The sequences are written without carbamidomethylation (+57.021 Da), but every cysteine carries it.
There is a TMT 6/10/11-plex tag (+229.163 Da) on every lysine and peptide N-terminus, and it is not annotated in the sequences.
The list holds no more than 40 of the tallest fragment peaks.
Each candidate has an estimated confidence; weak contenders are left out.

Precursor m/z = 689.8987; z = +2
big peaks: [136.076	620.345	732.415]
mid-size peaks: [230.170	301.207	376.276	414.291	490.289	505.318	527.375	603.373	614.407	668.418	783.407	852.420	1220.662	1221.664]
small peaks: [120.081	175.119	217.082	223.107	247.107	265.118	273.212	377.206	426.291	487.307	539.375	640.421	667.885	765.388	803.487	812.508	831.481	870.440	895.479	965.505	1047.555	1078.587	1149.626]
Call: ALLSPTFTSGR [high]
Monoisotopic mass: 1377.7819 Da; Precursor error: +0.7 ppm; Cleavages seen: 6 of 10; Measured neutral mass: 1377.783 Da; Order taken from the database: P5-T6, F7-G10
Annotation: 175.119 (y1), 765.388 (y7), 852.420 (y8), 965.505 (y9), 1078.587 (y10), 301.207 (b1), 414.291 (b2), 527.375 (b3), 614.407 (b4), 812.508 (b6), 273.212 (a1), 120.081 (immonium F), 230.170 (whole tag)
Further peaks fit a co-eluting peptide: M(+15.99)LLEYTDSSYDEK (3+, m/z 690.01): 376.276 (y1), 490.289 (b2), 505.318 (y2), 603.373 (b3), 620.345 (y3), 732.415 (b4), 783.407 (y4), 870.440 (y5), 895.479 (b5)

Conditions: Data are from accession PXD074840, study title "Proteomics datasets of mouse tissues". The sample is from Mus musculus. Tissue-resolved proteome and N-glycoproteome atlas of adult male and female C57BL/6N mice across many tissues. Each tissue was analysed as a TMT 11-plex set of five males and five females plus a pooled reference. Sample details: strain: C57BL/6N; sex: male and female mixed in TMT set. Digest: trypsin. The spectra come from Orbitrap Exploris 240, and fragmentation was by HCD.